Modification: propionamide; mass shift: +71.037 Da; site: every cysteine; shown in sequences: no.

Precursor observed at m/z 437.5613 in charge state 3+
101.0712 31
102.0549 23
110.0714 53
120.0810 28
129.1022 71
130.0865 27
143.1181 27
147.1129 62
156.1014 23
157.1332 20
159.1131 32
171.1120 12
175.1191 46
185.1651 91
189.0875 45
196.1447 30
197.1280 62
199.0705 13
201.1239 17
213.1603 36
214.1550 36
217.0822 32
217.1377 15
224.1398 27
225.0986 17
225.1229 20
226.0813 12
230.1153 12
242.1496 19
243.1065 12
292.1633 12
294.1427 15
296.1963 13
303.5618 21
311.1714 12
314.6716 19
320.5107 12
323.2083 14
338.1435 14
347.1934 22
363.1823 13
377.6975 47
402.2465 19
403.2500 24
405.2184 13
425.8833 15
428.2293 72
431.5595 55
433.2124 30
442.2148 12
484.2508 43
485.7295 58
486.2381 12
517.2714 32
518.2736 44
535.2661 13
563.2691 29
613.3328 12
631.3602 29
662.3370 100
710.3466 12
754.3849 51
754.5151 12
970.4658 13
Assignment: QLVSEGNVHAEK, probability 0.99
Chemical formula: C55H91N17O20 | Calculated monoisotopic mass: 1309.6626 Da | From protein: Spectrin beta chain (SPTBN2, A0AAA9TLS4) | Species: Bos taurus | Observed mass: 1309.662 Da | Order not fixed by the main ion series: Q1-L2, G6-N7, A10-E11
Annotation:
y1-H2O 129.1022
y1 147.1129
y9(2+) 485.7295
parent-H2O(3+) 431.5595
imm(H) 110.0714
y7 754.3849
y7(2+) 377.6975
y4 484.2508
a2 214.1550
a1 101.0712
y8-H2O(2+) 433.2124
y1-NH3 130.0865
b2-H2O 224.1398
imm(E) 102.0549
y3 347.1934
b2-NH3 225.1229
b2 242.1496
b3-H2O 323.2083
internal-HAE 338.1435
y10(2+) 535.2661
y9 970.4658
y8(2+) 442.2148
y5(2+) 292.1633
b7-H2O 710.3466

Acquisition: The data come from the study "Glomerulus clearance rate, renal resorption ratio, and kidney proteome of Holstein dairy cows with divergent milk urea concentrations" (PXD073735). The sample comes from Bos taurus. Sample details: strain: German Holstein; material: kidney cortex and medulla; medium: total mixed ration, 15% crude protein. Peptides were generated by digestion with trypsin. Spectra from Q Exactive HF.